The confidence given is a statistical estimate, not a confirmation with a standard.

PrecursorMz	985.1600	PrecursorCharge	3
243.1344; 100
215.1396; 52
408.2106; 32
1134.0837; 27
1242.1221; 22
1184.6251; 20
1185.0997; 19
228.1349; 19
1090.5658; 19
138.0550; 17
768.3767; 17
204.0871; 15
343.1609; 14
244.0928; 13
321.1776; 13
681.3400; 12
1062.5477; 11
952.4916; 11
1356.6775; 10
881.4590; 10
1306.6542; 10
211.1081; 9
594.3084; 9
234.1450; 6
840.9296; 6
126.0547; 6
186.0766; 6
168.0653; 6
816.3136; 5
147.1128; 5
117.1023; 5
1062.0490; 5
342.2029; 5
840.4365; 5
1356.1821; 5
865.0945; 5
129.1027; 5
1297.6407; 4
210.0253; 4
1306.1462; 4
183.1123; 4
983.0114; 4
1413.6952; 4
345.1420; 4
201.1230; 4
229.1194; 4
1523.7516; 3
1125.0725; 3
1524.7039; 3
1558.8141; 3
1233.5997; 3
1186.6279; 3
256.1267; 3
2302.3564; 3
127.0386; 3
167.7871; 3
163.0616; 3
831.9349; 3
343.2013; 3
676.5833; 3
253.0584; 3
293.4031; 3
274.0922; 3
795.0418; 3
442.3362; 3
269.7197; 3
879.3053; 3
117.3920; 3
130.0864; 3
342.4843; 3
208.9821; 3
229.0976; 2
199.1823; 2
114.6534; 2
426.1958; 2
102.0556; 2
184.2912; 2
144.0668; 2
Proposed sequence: IEVQ(deam)DTSGGTTALRPSASTQALSSSVSSSK, 0.70; alternatively IEVQDTSGGTTALRPSASTQALSSSVSSSK with an M+1 precursor, 0.30
The extra dalton could be deamidation or an isotope peak.
From protein: DNA damage-binding protein 1 (DDB1, Q16531)
Location: 740-769
Protein's organism: Homo sapiens
Measured neutral mass: 2952.458 Da
Identified fragments (top candidate): b(2) = 243.1344 | a(2) = 215.1396 | y(4) = 408.2106 | y(24)^2+ = 1134.0837 | y(26)^2+ = 1242.1221 | y(23)^2+ = 1090.5658 | y(8) = 768.3767 | PSAS internal = 343.1609 | y(3) = 321.1776 | y(7) = 681.3400 | y(11)-18 = 1062.5477 | y(10) = 952.4916 | y(28)^2+ 13C = 1356.6775 | y(9) = 881.4590 | y(27)^2+ = 1306.6542 | EV-18 internal = 211.1081 | y(6) = 594.3084 | y(2) = 234.1450 | y(1) = 147.1128 | y(22)^2+ = 1062.0490 | b(3) = 342.2029 | y(17)^2+ = 840.4365 | y(28)^2+ = 1356.1821 | y(1)-18 = 129.1027 | y(27)-18^2+ = 1297.6407 | LS-18 internal = 183.1123 | y(20)^2+ = 983.0114 | b(14)-17 = 1413.6952 | LS internal = 201.1230 | EV internal = 229.1194 | y(16) = 1523.7516 | y(24)-18^2+ = 1125.0725 | y(26)-17^2+ = 1233.5997 | y(1)-17 = 130.0864 | immonium E = 102.0556

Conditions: The material is from Homo sapiens. Sample conditions: material: ejaculated spermatozoa. Digest: trypsin. Which fragmentation method? HCD.